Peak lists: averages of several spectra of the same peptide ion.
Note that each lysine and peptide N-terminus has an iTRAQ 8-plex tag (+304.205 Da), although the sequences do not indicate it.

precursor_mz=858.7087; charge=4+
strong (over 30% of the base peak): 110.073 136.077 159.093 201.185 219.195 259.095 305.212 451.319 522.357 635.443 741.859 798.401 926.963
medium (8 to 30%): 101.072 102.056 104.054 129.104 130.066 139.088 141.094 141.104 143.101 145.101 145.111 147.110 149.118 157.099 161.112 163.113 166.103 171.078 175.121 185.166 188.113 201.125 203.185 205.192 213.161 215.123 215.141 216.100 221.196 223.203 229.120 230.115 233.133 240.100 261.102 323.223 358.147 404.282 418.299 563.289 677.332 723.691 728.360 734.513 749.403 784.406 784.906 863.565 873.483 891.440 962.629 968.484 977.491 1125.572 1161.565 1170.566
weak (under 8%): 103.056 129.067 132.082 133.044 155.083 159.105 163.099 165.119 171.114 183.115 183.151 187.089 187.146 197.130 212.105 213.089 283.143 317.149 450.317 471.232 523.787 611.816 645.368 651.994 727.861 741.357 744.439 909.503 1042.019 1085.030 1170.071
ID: PGWVEHDPMEIWATQSSTLVEVLAK
P(correct): 99%
Mods: only the fixed ones | Formula: C142[13C]14H243N37[15N]2O45S | Theoretical neutral mass: 3430.8056 Da | Backbone bonds with an ion: 17 of 24 | Organism: Escherichia coli
Peak annotations: Q immonium (101.072), E immonium (102.056), M immonium (104.054), H immonium (110.073), W immonium (159.093), int. LV-CO (185.166), int. TL-CO (187.146), int. TL-H2O (197.130), int. VE-CO (201.125), int. TQ-H2O (212.105), int. DP (213.089), int. LV (213.161), int. TL (215.141), int. QS (216.100), int. VE (229.120), int. TQ (230.115), tag ion (305.212), int. TQS (317.149), int. PME (358.147), y1 (451.319), int. PMEI (471.232), y2 (522.357), b7++ (563.289), b8++ (611.816), y3 (635.443), b3 (645.368), b9++ (677.332), y4 (734.513), b10++ (741.859), b4 (744.439), b11++ (798.401), b5 (873.483), b12++ (891.440), b13++ (926.963), y6 (962.629), b14-H2O++ (968.484), b14++ (977.491), b16++ (1085.030), b7 (1125.572), b18-H2O++ (1170.071), b18-NH3++ (1170.566)

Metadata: Source species: Escherichia coli. Dissociation method: HCD.